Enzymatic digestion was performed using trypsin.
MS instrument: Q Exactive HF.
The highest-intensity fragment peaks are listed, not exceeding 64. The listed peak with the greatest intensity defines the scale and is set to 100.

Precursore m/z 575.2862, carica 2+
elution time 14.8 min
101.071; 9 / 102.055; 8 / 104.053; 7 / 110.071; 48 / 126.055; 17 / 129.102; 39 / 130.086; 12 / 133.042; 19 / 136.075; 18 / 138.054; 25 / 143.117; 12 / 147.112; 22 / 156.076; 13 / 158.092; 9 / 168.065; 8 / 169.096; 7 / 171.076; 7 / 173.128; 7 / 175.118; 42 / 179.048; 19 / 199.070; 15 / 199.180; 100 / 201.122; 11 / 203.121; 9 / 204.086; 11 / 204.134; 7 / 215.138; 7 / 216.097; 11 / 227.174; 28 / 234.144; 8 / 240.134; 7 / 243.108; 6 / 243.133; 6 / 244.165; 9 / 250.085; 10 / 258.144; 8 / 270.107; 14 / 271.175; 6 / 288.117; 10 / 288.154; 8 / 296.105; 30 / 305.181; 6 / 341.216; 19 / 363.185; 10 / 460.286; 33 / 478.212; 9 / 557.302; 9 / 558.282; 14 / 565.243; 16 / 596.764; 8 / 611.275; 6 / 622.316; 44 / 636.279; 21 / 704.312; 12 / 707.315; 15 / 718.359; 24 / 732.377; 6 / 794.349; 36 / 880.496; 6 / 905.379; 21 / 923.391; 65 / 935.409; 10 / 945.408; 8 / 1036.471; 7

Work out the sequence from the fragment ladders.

Neutral mass 1148.558 Da (precursor m/z 575.2862, 2+).

y fragments, read from the C-terminus, starting with one water and one proton (19.018):
y1 147.112: +128.094 = K
y2 234.144: +87.032 = S
y3 363.185: +129.041 = E
y4 478.212: +115.027 = D
y5 565.243: +87.031 = S
y6 636.279: +71.036 = A
y7 707.315: +71.036 = A
y8 794.349: +87.034 = S
y9 923.391: +129.042 = E
y10 1036.471: +113.080 = L/I
Last y -> MH+ (whole peptide): 113.09 = L/I

The peptide assignment is LIESAASDESK, for which the calculated mass is 1148.556 Da. Caveat: nothing in these steps tells L from I.

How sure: 0.99
Explained peaks: 147.112 = y1; 234.144 = y2; 363.185 = y3; 478.212 = y4; 565.243 = y5; 636.279 = y6; 707.315 = y7; 794.349 = y8; 923.391 = y9; 1036.471 = y10; 227.174 = b2; 129.102 = y1-H2O; 130.086 = y1-NH3; 905.379 = y9-H2O; 199.180 = a2; 270.107 = internal ESA-H2O; 288.117 = internal ESA; 102.055 = imm E